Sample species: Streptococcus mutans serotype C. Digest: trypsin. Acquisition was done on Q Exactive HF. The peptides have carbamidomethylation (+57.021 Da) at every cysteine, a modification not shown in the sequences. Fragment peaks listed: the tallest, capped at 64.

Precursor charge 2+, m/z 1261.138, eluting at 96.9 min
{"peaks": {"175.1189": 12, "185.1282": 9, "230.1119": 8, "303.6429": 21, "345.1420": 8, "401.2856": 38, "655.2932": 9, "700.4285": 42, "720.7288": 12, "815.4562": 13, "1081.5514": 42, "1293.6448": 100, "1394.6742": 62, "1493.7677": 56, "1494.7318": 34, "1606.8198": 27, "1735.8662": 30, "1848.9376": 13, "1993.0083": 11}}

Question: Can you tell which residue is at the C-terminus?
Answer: Residue: arginine (R).

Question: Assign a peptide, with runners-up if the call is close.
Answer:
- AITQDGSIEIVTPDHEDALDILR, probability 99%

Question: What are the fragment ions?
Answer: {"y1": 175.1189, "b2": 185.1282, "internal TQ": 230.1119, "y3": 401.2856, "b7-H2O": 655.2932, "y6": 700.4285, "y7": 815.4562, "y9": 1081.5514, "y11": 1293.6448, "y12": 1394.6742, "y13": 1493.7677, "y14": 1606.8198, "y15": 1735.8662, "y16": 1848.9376, "y18": 1993.0083}

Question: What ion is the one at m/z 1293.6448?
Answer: What appears at m/z 1293.6448 is y11, namely the last 11 residues (PDHEDALDILR), charge 1+.